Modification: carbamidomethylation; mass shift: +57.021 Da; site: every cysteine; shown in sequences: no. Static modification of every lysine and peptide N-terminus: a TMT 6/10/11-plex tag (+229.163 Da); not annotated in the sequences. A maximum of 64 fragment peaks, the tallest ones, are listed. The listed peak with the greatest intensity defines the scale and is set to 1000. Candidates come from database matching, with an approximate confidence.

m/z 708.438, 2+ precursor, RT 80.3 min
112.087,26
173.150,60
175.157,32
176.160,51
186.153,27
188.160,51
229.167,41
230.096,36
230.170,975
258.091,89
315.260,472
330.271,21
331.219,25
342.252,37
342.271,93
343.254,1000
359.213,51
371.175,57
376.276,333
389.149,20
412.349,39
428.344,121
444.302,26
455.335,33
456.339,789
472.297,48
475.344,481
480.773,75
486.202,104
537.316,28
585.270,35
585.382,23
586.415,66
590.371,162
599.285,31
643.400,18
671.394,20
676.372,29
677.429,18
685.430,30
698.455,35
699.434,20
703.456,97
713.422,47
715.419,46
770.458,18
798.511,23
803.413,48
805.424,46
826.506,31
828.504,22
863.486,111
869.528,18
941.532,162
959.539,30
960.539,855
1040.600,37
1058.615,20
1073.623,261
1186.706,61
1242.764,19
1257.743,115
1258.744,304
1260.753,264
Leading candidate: ILPCLDVK (very strong, 99%)
PTMs: only the fixed ones
Theoretical neutral mass: 1414.8624 Da
Backbone bonds with an ion: 7 of 7
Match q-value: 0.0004
Residues whose order the peaks leave open: none
Fragment annotation:
112.087,26 "n/a"
173.150,60 "n/a"
175.157,32 "n/a"
176.160,51 "n/a"
186.153,27 "n/a"
188.160,51 "n/a"
229.167,41 "n/a"
230.096,36 "PC-CO internal"
230.170,975 "whole tag"
258.091,89 "PC internal"
315.260,472 "a1"
330.271,21 "n/a"
331.219,25 "n/a"
342.252,37 "n/a"
342.271,93 "n/a"
343.254,1000 "b1"
359.213,51 "n/a"
371.175,57 "LPC internal"
376.276,333 "y1"
389.149,20 "CLD internal"
412.349,39 "n/a"
428.344,121 "a2"
444.302,26 "n/a"
455.335,33 "n/a"
456.339,789 "b2"
472.297,48 "n/a"
475.344,481 "y2"
480.773,75 "y6(2+)"
486.202,104 "PCLD internal"
537.316,28 "y7(2+)"
585.270,35 "PCLDV internal"
585.382,23 "n/a"
586.415,66 "n/a"
590.371,162 "y3"
599.285,31 "n/a"
643.400,18 "n/a"
671.394,20 "n/a"
676.372,29 "n/a"
677.429,18 "n/a"
685.430,30 "a4"
698.455,35 "n/a"
699.434,20 "precursor-H2O(2+)"
703.456,97 "y4"
713.422,47 "b4"
715.419,46 "n/a"
770.458,18 "n/a"
798.511,23 "a5"
803.413,48 "n/a"
805.424,46 "n/a"
826.506,31 "b5"
828.504,22 "n/a"
863.486,111 "y5"
869.528,18 "n/a"
941.532,162 "b6"
959.539,30 "n/a"
960.539,855 "y6"
1040.600,37 "b7"
1058.615,20 "n/a"
1073.623,261 "y7"
1186.706,61 "n/a"
1242.764,19 "n/a"
1257.743,115 "n/a"
1258.744,304 "n/a"
1260.753,264 "n/a"

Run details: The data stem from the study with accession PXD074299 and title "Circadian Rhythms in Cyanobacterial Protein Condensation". Species: Synechococcus elongatus PCC 7942 = FACHB-805. Pellet and supernatant proteins chloroform-methanol extracted, trypsin digested, TMT labelled and fractionated; nano C18 Reprosil column, 180 min ACN gradient, Orbitrap Fusion Lumos DDA top20 HCD. Sample conditions: strain: PCC 7942; time: dusk; extract: soluble supernatant fraction. Proteolytic enzyme: trypsin. Acquisition: HCD on Orbitrap Fusion Lumos.